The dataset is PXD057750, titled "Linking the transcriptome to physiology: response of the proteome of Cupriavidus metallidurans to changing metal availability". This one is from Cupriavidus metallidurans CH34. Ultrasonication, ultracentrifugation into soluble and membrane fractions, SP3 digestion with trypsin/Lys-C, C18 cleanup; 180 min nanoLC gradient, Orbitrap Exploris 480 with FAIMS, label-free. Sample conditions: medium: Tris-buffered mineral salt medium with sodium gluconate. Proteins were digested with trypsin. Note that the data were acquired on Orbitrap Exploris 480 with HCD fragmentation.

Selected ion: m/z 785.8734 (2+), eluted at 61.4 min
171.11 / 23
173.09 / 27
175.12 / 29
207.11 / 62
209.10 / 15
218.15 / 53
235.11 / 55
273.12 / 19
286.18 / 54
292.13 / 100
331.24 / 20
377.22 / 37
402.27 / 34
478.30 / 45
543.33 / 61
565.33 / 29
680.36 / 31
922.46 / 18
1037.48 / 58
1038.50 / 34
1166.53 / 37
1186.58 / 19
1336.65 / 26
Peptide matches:
1. YAGLEDNQDYALAK | near certain
Calculated monoisotopic mass: 1569.7311 Da; From protein: O-acetylhomoserine/O-acetylserine sulfhydrylase (metY, Q1LEF8); Protein positions: 320-333; Species: Cupriavidus metallidurans; Observed mass: 1569.732 Da; Order taken from the database: Y1-A2, N7-Q8, A13-K14
Assigned peaks:
int(GL): 171.11
a2: 207.11
y2: 218.15
b2: 235.11
b3: 292.13
y3: 331.24
y4: 402.27
y5: 565.33
y6: 680.36
y8: 922.46
y9: 1037.48
y10: 1166.53
y12: 1336.65